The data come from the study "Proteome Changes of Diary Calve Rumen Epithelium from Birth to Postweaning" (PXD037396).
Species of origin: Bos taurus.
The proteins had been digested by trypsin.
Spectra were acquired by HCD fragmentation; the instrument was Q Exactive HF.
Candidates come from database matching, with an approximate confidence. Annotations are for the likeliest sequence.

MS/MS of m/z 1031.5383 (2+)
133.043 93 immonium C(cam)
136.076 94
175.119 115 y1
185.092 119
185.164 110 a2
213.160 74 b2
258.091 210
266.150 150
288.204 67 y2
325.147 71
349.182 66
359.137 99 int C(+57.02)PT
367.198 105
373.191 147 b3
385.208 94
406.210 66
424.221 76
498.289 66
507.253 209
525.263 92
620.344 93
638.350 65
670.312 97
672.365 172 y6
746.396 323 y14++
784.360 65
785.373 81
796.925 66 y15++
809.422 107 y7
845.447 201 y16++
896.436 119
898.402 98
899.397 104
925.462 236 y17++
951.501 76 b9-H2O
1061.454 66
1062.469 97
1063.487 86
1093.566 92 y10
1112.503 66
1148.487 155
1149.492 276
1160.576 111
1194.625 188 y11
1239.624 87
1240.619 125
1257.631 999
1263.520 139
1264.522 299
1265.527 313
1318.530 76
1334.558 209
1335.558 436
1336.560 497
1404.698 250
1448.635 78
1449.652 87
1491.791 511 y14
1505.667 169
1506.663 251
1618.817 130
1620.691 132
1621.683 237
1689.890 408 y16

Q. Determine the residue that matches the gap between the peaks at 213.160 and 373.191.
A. The gap comes to 160.031. The residue that fits is cysteine (C) with carbamidomethylation, residue mass 160.031.

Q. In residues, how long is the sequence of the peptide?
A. Peptide length = 19 residues.

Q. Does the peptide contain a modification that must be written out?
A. Yes. On the peptide: carbamidomethylation on C3.

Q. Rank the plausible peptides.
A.
#1 VIC(+57.02)PTPSITGNLHGPTELR (prob. 99%)

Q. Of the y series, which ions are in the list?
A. y1, y2, y6, y7, y10, y11, y14, y15, y16 and y17.

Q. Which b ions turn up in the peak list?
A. b2 and b3.

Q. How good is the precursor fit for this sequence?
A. Against the calculated m/z of 1031.5411, the error is -2.7 ppm.

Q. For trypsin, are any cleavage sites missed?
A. Missed cleavages: none.